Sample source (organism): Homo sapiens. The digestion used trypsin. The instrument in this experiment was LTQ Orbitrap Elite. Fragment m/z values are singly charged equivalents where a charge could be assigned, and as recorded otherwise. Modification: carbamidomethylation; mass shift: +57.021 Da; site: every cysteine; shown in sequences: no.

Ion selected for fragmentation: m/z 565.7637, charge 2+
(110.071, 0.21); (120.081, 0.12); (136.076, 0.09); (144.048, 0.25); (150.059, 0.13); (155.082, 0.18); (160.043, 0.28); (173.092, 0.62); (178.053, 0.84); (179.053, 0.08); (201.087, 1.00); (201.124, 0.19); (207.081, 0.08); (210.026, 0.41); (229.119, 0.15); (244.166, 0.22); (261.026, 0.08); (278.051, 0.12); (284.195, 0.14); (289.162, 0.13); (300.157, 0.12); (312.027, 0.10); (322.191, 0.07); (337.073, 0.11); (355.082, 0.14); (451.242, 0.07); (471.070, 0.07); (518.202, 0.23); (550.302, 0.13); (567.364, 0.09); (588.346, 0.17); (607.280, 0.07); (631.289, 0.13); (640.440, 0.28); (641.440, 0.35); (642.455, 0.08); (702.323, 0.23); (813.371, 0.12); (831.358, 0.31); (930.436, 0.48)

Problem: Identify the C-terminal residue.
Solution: Methionine, symbol M.

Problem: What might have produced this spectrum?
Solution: AEVEALHSSGM [secure]

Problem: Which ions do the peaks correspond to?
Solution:
mz,ion
150.059,y1
207.081,y2
518.202,y5
631.289,y6
702.323,y7
831.358,y8
930.436,y9
201.087,b2
300.157,b3
173.092,a2
201.124,EV-CO internal
229.119,EV internal
322.191,ALH internal
110.071,imm(H)

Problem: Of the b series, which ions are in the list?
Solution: b2 and b3.